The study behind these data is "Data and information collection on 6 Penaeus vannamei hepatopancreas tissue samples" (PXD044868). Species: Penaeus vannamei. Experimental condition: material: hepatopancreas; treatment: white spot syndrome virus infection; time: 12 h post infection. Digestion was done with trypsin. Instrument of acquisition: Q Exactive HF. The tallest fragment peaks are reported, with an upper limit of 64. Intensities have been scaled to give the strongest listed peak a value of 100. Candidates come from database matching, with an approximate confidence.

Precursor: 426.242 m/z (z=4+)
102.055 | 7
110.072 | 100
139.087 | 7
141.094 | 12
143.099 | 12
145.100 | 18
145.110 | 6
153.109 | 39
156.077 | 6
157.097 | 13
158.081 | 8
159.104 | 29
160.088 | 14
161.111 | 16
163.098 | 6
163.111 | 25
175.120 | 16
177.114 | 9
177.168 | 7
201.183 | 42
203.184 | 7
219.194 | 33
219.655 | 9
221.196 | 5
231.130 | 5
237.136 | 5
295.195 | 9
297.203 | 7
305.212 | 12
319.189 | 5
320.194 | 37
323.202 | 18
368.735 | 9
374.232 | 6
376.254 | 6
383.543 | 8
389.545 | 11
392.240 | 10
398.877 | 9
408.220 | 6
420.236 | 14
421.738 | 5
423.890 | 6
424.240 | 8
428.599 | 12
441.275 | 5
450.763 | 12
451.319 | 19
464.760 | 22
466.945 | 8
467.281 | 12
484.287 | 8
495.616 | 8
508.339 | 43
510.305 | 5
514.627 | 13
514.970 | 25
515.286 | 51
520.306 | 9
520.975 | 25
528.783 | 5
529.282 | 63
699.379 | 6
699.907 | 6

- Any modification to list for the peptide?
  Yes. The peptide carries the following: an iTRAQ 8-plex tag on the N-terminus and an iTRAQ 8-plex tag on K10.

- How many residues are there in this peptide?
  The peptide has 10 residues.

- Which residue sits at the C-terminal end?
  It is lysine (K).

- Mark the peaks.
  451.319 y1 +K[iTRAQ8plex], 508.339 y2 +G, 392.240 b1 +[iTRAQ8plex]-S, 323.202 b3^2 +PR, 464.760 b6^2 +PGE, 529.282 b7^2 +E, 398.877 b8^3 +H, 421.738 parent-H2O^4, 102.055 imm(E), 110.072 imm(H), 305.212 intact tag

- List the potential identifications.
  [iTRAQ8plex]-SPRPGEEHGK[iTRAQ8plex]
Match confidence: 99%
Other contenders: none in contention

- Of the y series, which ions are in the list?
  y1 and y2.

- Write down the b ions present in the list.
  b1, b3, b6, b7 and b8.